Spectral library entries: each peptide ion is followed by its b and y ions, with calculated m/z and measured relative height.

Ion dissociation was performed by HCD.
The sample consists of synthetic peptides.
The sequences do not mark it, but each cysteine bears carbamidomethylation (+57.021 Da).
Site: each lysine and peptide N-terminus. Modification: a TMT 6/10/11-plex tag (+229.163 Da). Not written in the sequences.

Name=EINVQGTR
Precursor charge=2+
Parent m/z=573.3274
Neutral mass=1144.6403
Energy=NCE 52
813.467 20 "b5"
787.442 90 "y7"
685.408 80 "b4"
674.358 40 "y6"
586.340 959 "b3"
560.315 50 "y5"
472.297 539 "b2"
461.247 70 "y4"
359.213 999 "b1"
333.188 120 "y3"
276.167 50 "y2"
175.119 579 "y1"

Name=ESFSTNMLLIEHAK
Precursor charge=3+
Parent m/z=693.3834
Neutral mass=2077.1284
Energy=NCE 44
1252.645 50 "b9"
1139.560 160 "b8"
1052.667 10 "y7"
1026.476 410 "b7"
939.582 60 "y6"
895.436 999 "b6"
826.498 140 "y5"
781.393 250 "b5"
713.414 240 "y4"
680.345 260 "b4"
593.313 240 "b3"
584.372 390 "y3"
470.295 20 "y6 2+"
447.313 859 "y2"
446.245 180 "b2"
413.753 10 "y5 2+"
376.276 569 "y1"
359.213 110 "b1"
357.211 30 "y4 2+"
292.690 240 "y3 2+"

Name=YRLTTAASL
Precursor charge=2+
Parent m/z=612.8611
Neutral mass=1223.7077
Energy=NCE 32
1093.620 70 "b8"
1006.588 210 "b7"
935.551 120 "b6"
864.514 10 "b5"
763.466 20 "b4"
662.419 10 "b3"
549.335 40 "b2"
547.314 999 "b8 2+"
503.798 859 "b7 2+"
468.279 360 "b6 2+"
432.761 100 "b5 2+"
393.234 40 "b1"
382.237 60 "b4 2+"
290.171 50 "y3"
219.134 609 "y2"
132.102 150 "y1"

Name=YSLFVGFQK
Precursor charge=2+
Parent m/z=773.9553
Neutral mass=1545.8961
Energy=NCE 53
807.493 10 "y5"
740.418 110 "b4"
708.424 30 "y4"
651.403 20 "y3"
593.350 300 "b3"
504.334 60 "y2"
480.266 999 "b2"
393.234 889 "b1"
376.276 230 "y1"

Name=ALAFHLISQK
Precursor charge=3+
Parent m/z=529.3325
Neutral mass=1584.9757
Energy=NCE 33
817.534 130 "y5"
769.456 90 "b5"
704.450 410 "y4"
632.397 589 "b4"
591.366 629 "y3"
541.832 40 "b8 2+"
504.334 110 "y2"
498.316 80 "b7 2+"
485.328 120 "b3"
477.800 30 "y6 2+"
441.774 390 "b6 2+"
414.291 20 "b2"
385.232 999 "b5 2+"
376.276 140 "y1"

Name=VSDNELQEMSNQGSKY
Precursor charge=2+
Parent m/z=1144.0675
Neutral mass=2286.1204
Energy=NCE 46
1144.568 60 "b8"
1143.567 20 "y8"
1015.526 90 "b7"
1012.526 30 "y7"
925.494 20 "y6"
887.467 140 "b6"
811.451 30 "y5"
774.383 450 "b5"
683.393 130 "y4"
645.341 400 "b4"
626.371 100 "y3"
539.339 160 "y2"
531.298 999 "b3"
416.271 250 "b2"
329.239 689 "b1"

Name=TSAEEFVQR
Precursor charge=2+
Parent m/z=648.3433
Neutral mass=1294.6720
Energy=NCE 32
1121.568 210 "b8"
993.509 370 "b7"
965.469 360 "y8"
894.441 719 "b6"
878.437 110 "y7"
807.400 70 "y6"
747.372 999 "b5"
678.357 310 "y5"
618.330 470 "b4"
549.314 450 "y4"
489.287 190 "b3"
418.250 160 "b2"
402.246 70 "y3"
331.218 290 "b1"
303.178 100 "y2"
175.119 799 "y1"

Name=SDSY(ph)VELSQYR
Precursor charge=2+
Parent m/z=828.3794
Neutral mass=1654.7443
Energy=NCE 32
1481.640 120 "b10"
1339.557 100 "y10"
1318.577 60 "b9"
1224.530 390 "y9"
1190.518 50 "b8"
1137.498 40 "y8"
1103.486 280 "b7"
990.402 529 "b6"
894.468 120 "y7"
861.359 250 "b5"
795.400 160 "y6"
762.291 150 "b4"
666.357 450 "y5"
553.273 360 "y4"
466.241 160 "y3"
432.229 999 "b2"
338.182 270 "y2"
317.202 320 "b1"
175.119 609 "y1"

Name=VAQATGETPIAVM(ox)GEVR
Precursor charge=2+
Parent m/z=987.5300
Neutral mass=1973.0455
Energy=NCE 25
1645.821 1 "y16"
1446.726 2 "y14"
1375.689 2 "y13"
1367.773 1 "b12"
1274.641 2 "y12"
1268.705 2 "b11"
1197.668 2 "b10"
1088.577 2 "y10"
987.529 999 "y9"
886.483 5 "b7"
777.392 2 "y7"
757.441 2 "b6"
706.355 1 "y6"
700.419 6 "b5"
607.287 2 "y5"
599.371 6 "b4"
528.334 7 "b3"
460.251 2 "y4"
400.276 5 "b2"
329.239 10 "b1"
274.187 6 "y2"
175.119 3 "y1"

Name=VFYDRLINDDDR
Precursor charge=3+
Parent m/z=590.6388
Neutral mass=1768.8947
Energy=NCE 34
860.411 60 "y7"
798.399 210 "b11 2+"
754.397 140 "b4"
747.327 80 "y6"
740.885 509 "b10 2+"
721.339 30 "y11 2+"
683.372 160 "b9 2+"
639.370 60 "b3"
634.243 130 "y5"
625.858 40 "b8 2+"
568.837 50 "b7 2+"
520.200 40 "y4"
512.295 40 "b6 2+"
508.760 210 "y8 2+"
476.307 90 "b2"
455.753 130 "b5 2+"
405.173 170 "y3"
329.239 120 "b1"
290.146 999 "y2"
175.119 539 "y1"

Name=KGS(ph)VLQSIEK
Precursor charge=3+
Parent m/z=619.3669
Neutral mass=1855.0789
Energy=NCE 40
1045.646 60 "y7"
946.577 130 "y6"
833.493 330 "y5"
705.434 799 "y4"
644.450 70 "b2"
619.849 440 "b7 2+"
618.402 470 "y3"
576.333 70 "b6 2+"
512.304 130 "b5 2+"
505.318 999 "y2"
455.762 20 "b4 2+"
406.228 60 "b3 2+"
376.276 859 "y1"
322.728 270 "b2 2+"
294.218 100 "b1 2+"

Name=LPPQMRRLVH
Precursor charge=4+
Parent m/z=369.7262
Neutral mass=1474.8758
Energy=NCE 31
611.376 10 "b8 2+"
567.322 180 "y9 2+"
554.834 10 "b7 2+"
518.795 480 "y8 2+"
470.269 120 "y7 2+"
440.943 50 "b9 3+"
440.307 20 "b2"
407.920 60 "b8 3+"
406.240 50 "y6 2+"
378.550 70 "y9 3+"
370.225 779 "b7 3+"
346.199 10 "y8 3+"
343.254 999 "b1"
271.162 10 "y6 3+"
255.145 20 "y2"
156.077 250 "y1"

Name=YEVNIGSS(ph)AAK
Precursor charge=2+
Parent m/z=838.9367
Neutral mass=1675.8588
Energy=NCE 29
1155.597 100 "y9"
992.525 150 "b7"
942.486 90 "y7"
905.493 300 "b6"
848.472 529 "b5"
829.402 160 "y6"
735.387 819 "b4"
621.345 480 "b3"
522.276 999 "b2"
518.350 539 "y3"
447.313 260 "y2"
393.234 470 "b1"
376.276 879 "y1"